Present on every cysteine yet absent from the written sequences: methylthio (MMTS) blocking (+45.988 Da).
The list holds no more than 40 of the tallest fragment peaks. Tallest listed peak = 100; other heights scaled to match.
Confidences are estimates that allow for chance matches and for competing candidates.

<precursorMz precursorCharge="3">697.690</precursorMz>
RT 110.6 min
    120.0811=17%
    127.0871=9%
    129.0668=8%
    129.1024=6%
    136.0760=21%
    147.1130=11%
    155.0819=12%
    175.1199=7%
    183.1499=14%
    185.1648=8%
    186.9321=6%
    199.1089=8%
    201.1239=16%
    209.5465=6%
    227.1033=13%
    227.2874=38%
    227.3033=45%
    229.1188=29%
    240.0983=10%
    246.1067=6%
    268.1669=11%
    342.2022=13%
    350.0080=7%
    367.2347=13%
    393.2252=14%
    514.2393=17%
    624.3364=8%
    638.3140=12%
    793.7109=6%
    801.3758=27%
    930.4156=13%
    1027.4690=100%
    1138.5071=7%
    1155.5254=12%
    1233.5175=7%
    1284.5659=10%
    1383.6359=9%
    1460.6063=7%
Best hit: LDLVGPIVEQPEYNMFAR
Probability: 99%
Modifications: none
Formula: C95H147N23O28S
Bond coverage: 11 of 17
Stretches of unproven order: L1-D2, V4-I7, N14-M15, F16-A17
Annotation:
    120.0811=17% Imm-F
    127.0871=9% int. GP-CO
    129.0668=8% n/a
    129.1024=6% n/a
    136.0760=21% Imm-Y
    147.1130=11% n/a
    155.0819=12% int. GP
    175.1199=7% y1
    183.1499=14% n/a
    185.1648=8% n/a
    186.9321=6% n/a
    199.1089=8% int. PE-CO
    201.1239=16% a2
    209.5465=6% n/a
    227.1033=13% int. PE
    227.2874=38% n/a
    227.3033=45% n/a
    229.1188=29% b2
    240.0983=10% n/a
    246.1067=6% n/a
    268.1669=11% int. GPI
    342.2022=13% b3
    350.0080=7% n/a
    367.2347=13% int. LVGP
    393.2252=14% y3
    514.2393=17% y8^2+
    624.3364=8% n/a
    638.3140=12% y5
    793.7109=6% n/a
    801.3758=27% y6
    930.4156=13% y7
    1027.4690=100% y8
    1138.5071=7% y9-NH3
    1155.5254=12% y9
    1233.5175=7% n/a
    1284.5659=10% y10
    1383.6359=9% y11
    1460.6063=7% n/a

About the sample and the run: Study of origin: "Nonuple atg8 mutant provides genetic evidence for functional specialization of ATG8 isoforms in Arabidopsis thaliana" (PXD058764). Sample origin: Arabidopsis thaliana. Sample conditions: strain: Col-0; material: seedlings, 7-day-old; extract: streptavidin pull-down of biotinylated proteins, on-bead trypsin digest. Cleavage enzyme: trypsin. Acquired on Orbitrap Exploris 480 with HCD.